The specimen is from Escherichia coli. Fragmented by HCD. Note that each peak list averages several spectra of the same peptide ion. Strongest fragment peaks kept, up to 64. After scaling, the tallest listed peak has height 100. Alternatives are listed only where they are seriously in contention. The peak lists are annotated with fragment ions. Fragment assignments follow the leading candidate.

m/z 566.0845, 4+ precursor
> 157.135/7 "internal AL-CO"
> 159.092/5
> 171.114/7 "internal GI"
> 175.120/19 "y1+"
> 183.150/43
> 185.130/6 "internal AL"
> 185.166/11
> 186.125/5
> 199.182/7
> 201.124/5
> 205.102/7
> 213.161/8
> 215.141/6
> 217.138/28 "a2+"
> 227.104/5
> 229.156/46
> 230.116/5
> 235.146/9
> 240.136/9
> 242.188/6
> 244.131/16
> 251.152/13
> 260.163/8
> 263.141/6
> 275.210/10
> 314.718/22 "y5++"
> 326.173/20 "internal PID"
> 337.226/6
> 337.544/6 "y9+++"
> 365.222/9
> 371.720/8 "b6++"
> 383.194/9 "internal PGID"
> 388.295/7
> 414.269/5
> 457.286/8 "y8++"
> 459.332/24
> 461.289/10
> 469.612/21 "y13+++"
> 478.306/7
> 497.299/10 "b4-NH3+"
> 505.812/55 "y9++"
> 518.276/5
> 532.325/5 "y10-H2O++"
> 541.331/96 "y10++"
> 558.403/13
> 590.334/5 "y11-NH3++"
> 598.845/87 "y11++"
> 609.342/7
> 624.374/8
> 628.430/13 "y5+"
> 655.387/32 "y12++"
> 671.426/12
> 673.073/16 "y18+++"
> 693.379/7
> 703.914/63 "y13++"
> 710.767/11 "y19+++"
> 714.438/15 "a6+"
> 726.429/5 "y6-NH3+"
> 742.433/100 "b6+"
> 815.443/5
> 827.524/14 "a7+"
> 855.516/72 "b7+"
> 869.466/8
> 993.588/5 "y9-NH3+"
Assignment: MLIRVEIPIDAPGIDALLRR, 0.99
Chemical formula: C101H177N29O27S
Bond coverage: 11 of 19
From protein: Uncharacterized N-acetyltransferase YhbS (yhbS, P63417)
Protein positions: 1-20
Organism: Escherichia coli
Order taken from the database: I3-E6, G13-D15, A16-R19